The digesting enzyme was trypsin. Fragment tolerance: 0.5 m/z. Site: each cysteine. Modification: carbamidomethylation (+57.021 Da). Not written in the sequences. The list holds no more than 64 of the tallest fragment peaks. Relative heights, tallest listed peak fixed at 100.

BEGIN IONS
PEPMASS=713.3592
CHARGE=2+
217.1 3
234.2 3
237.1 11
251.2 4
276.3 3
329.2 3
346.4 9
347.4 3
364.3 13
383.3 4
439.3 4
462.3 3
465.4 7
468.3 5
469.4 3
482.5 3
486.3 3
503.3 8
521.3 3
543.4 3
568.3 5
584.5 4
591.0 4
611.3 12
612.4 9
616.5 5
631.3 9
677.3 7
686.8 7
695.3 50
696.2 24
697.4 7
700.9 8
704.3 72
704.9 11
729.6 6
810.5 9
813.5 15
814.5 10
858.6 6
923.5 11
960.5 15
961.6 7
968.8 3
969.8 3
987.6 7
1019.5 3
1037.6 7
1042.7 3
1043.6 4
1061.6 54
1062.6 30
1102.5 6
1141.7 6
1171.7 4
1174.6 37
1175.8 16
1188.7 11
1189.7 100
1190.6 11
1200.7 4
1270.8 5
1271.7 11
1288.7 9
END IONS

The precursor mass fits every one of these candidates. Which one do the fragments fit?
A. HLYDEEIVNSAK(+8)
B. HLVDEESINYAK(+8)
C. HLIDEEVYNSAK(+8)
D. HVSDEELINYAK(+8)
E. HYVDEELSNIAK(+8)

Candidate D: HVSDEELINYAK(+8). Matched b and y ions by option: 5 for A, 13 for B, 7 for C, 18 for D and 3 for E.

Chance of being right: 99%
Peak assignments: 503.3 -> y4, 616.5 -> y5 +I, 729.6 -> y6 +L, 858.6 -> y7 +E, 987.6 -> y8 +E, 1189.7 -> y10 +SD, 1288.7 -> y11 +V, 237.1 -> b2 +HV, 439.3 -> b4 +SD, 568.3 -> b5 +E, 810.5 -> b7 +EL, 923.5 -> b8 +I, 1037.6 -> b9 +N, 1200.7 -> b10 +Y, 486.3 -> y4-NH3, 1171.7 -> y10-H2O, 1270.8 -> y11-H2O, 1019.5 -> b9-H2O, 1271.7 -> b11 or y11-NH3, 704.3 -> precursor-H2O++, 1190.6 -> y10 isotope